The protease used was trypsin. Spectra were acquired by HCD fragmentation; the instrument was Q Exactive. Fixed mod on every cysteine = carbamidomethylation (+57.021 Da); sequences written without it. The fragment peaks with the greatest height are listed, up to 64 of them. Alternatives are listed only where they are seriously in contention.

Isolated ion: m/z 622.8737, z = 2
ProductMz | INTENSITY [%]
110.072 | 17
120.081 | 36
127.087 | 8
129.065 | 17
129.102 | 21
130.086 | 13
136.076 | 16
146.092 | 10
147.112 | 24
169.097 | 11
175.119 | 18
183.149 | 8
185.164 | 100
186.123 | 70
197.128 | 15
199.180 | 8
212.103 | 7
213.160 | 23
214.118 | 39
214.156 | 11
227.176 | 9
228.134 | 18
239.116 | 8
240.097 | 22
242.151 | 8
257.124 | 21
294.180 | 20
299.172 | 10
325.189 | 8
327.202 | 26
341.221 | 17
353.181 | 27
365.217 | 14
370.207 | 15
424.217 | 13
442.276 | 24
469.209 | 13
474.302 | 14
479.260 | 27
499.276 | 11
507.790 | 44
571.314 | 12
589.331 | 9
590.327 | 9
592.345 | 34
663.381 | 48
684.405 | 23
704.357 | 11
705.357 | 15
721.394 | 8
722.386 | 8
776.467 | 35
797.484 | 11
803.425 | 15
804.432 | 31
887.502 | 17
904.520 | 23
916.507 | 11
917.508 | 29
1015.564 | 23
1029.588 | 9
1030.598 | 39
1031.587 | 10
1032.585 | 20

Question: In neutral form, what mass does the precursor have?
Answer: 1243.733 Da, i.e. (m/z − 1.00728) × 2.

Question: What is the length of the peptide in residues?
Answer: It has 11 residues.

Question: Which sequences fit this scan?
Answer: LVQQLALNAFK (confidence 99%)

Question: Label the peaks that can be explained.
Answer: 147.112: y(1) | 294.180: y(2) | 365.217: y(3) | 479.260: y(4) | 592.345: y(5) | 663.381: y(6) | 776.467: y(7) | 904.520: y(8) | 1032.585: y(9) | 213.160: b(2) | 341.221: b(3) | 129.102: y(1)-H2O | 130.086: y(1)-NH3 | 887.502: y(8)-NH3 | 1015.564: y(9)-NH3 | 185.164: a(2) | 299.172: internal ALN | 370.207: internal QQL | 120.081: Imm-F

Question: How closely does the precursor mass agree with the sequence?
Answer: The expected m/z is 622.8717, making the error +3.2 ppm.

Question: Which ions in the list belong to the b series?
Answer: b2 and b3.